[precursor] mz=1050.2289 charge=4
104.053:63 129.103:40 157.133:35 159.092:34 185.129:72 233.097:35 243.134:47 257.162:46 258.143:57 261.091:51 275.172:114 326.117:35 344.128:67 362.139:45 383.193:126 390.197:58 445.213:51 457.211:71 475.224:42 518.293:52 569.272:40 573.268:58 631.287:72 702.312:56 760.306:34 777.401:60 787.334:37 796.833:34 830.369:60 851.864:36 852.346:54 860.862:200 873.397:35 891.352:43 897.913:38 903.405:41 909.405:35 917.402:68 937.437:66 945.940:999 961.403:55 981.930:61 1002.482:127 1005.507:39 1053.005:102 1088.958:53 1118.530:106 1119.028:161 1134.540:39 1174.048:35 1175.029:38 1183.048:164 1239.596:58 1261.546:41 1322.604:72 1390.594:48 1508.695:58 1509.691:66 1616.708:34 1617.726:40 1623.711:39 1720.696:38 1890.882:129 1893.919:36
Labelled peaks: 945.94 y16 2+, 860.86 b15 2+, 1183.05 y20 2+, 1119.03 y19 2+ isotope, 1890.88 y16, 1002.48 y17 2+, 383.19 int(PGLD), 275.17 y2, 1118.53 y19 2+, 1053.01 y18 2+, 185.13 b2, 631.29 b11 2+, 1322.60 y11, 917.40 b16 2+, 344.13 int(EMT-H2O), 1509.69 y12 isotope, 937.44 y16-NH3 2+, 104.05 immonium M, 981.93 b17 2+, 830.37 b7, 777.40 y6, 1508.70 y12, 390.20 y3, 1239.60 y21 2+, 573.27 b5, 258.14 y2-NH3, 702.31 b6, 961.40 b8, 852.35 b15-NH3 2+, 1088.96 b19-H2O 2+, 518.29 y4, 261.09 int(ME), 445.21 b4, 1390.59 b12, 243.13 int(EI), 257.16 y2-H2O, 362.14 int(EMT), 475.22 int(IEMT), 1261.55 b11, 129.10 y1-H2O, 569.27 int(PGLDW), 1134.54 y9, 1005.51 y8, 1623.71 y13, 1720.70 b15, 787.33 b14-H2O 2+, 851.86 b15-H2O 2+, 233.10 int(MT), 157.13 a2, 1174.05 y20-H2O 2+, 159.09 immonium W
Candidate: LAMEQEQMGKDESNEIEMTIPGLDWGMEEVMQKDQK
Match confidence: confident
Next best: none found
PTMs: none; Theoretical neutral mass: 4196.8721 Da; Precursor mass error: +3.4 ppm; Explained intensity: 89%; Taxon: Homo sapiens; Order not fixed by the main ion series: L1-A2, M3-E4, G9-D11, S13-E15, P21-L23, G26-M27, E29-V30, M31-Q32, Q35-K36

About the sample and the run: The origin of the sample is Homo sapiens. The sample: extract: whole proteome; method: triplex SILAC (light/medium/heavy), basic reversed-phase fractionation, Q Exactive; silac mix: light DMSO, medium lenalidomide 1 uM, heavy lenalidomide 10 uM; fraction: 07. Digested with trypsin. The technique used to fragment the peptides was HCD.